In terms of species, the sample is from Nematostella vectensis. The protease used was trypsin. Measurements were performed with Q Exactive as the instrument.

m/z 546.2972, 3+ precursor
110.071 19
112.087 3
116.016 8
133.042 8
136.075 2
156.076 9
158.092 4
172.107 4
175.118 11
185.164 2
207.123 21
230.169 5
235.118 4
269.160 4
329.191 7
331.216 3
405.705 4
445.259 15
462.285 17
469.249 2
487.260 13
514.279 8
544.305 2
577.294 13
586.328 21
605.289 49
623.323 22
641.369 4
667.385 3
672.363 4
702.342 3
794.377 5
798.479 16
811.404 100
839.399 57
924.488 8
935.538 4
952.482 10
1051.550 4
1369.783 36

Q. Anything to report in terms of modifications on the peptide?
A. Yes. Modification(s): a TMT 6/10/11-plex tag on the N-terminus and carbamidomethylation on C3.

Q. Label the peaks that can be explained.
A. 175.12 (y1), 329.19 (y3), 487.26 (y5), 586.33 (y6), 798.48 (y8), 935.54 (y9), 331.22 (b1), 445.26 (b2), 605.29 (b3), 702.34 (b4), 839.40 (b5), 952.48 (b6), 1051.55 (b7), 158.09 (y1-NH3), 469.25 (y5-H2O), 667.39 (y7-H2O), 577.29 (a3), 811.40 (a5), 924.49 (a6), 207.12 (internal-PH-CO), 235.12 (internal-PH), 110.07 (immonium H), 112.09 (immonium R-NH3), 133.04 (immonium C(cam)), 230.17 (whole tag)

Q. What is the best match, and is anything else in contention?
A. [TMT6plex]-TNC[Carbamidomethyl]PHIVVGTPGR
Confidence in the match: 99%
Alternatives: none in contention

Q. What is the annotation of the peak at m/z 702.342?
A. m/z 702.342 is due to b4, that is, the first 4 residues (TNCP), charge 1+.